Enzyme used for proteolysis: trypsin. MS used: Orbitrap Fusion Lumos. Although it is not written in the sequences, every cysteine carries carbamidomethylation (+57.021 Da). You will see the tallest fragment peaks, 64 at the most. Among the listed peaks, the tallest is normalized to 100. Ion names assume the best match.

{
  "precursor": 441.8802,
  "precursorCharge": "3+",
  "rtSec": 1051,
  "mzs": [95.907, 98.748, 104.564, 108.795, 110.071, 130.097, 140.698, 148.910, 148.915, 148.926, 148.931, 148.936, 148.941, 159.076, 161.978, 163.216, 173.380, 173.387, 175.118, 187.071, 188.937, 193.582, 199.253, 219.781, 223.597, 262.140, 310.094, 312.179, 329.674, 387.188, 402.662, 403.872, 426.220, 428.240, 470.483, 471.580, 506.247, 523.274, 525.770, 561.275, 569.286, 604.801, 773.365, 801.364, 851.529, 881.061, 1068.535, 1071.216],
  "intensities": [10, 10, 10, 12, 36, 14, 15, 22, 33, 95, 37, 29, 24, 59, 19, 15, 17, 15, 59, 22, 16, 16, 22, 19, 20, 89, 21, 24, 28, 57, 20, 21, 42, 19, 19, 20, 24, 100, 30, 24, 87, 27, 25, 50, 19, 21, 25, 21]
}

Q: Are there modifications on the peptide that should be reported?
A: No, none.

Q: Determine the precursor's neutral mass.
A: 1322.619 Da, the result of (m/z minus 1.00728) times 3.

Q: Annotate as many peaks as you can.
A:
y1 175.118
y2 312.179
y3 426.220
y4 523.274
y4^2 262.140
y8^2 525.770
y9^2 569.286
y10^2 604.801
b2 187.071
b7 801.364
y4-17 506.247
a2 159.076
a7 773.365
imm(H) 110.071

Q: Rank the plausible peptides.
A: DASSRFHPNHR
ID confidence: very high
Other possibilities: none found

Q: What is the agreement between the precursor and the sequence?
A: Expected m/z 441.8816; deviation -3.1 ppm.